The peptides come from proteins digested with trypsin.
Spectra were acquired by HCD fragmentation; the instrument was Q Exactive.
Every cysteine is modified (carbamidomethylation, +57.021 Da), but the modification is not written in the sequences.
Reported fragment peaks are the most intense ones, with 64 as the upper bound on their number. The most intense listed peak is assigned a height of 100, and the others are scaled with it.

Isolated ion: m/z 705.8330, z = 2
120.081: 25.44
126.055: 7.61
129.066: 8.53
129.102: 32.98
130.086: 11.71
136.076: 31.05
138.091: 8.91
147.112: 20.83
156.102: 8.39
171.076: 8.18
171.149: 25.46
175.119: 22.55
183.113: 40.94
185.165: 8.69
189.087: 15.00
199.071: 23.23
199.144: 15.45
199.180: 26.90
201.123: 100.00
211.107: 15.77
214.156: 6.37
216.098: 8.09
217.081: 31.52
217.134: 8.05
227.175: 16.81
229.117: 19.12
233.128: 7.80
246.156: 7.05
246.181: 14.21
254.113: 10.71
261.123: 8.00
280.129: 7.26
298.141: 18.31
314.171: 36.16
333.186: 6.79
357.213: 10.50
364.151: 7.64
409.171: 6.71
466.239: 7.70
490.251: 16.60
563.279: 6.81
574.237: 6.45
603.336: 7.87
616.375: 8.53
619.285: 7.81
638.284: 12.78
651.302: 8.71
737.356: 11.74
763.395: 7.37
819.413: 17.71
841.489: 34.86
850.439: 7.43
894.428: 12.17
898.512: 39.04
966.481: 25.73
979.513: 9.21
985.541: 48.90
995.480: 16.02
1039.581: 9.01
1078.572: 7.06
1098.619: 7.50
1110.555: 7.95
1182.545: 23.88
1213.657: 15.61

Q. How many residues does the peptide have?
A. Peptide length = 12 residues.

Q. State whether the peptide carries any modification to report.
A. Negative.

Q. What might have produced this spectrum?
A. EVSEFDTLDEVK, 0.99

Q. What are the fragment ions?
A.
F immonium: 120.081
y(1)-H2O: 129.102
y(1)-NH3: 130.086
y(1): 147.112
a(2): 201.123
b(2)-H2O: 211.107
b(2): 229.117
y(2): 246.181
b(3)-H2O: 298.141
y(3)-H2O: 357.213
internal-SEF: 364.151
y(4): 490.251
y(5): 603.336
y(7): 819.413
y(8): 966.481
y(10): 1182.545

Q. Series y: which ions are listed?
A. y1, y2, y4, y5, y7, y8 and y10.

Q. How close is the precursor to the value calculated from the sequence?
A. Calculation gives m/z 705.8354, hence an error of -3.4 ppm.

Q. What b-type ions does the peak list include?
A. b2.